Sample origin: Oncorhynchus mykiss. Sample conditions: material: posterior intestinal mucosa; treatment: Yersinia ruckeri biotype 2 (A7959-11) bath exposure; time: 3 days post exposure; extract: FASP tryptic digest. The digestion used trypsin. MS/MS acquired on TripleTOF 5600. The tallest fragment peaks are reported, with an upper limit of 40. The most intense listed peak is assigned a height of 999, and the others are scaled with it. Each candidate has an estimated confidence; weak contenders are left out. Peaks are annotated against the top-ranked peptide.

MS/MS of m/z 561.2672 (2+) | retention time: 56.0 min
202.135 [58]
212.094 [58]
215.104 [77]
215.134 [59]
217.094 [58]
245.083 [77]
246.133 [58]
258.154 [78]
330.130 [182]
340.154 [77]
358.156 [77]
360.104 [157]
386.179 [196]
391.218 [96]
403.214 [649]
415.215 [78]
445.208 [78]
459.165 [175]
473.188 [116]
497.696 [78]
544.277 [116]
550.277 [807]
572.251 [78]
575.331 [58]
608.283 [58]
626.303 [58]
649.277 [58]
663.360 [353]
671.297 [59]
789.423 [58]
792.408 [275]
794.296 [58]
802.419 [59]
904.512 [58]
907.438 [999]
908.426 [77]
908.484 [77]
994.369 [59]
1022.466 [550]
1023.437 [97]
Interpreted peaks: 907.438 y7+; 550.277 y4+; 403.214 y3+; 1022.466 y8+; 663.360 y5+; 792.408 y6+; 386.179 y3-NH3+; 330.130 b3+; 459.165 b4+; 360.104 int. DDE; 473.188 int. DDEL; 445.208 y7-H2O++; 572.251 b5+; 215.104 b2+
ID: VDDELFPMR
Probability correct: 0.99
Mods: none; Calculated monoisotopic mass: 1120.5223 Da; Precursor error: -2.2 ppm; Bonds covered: 6 of 8; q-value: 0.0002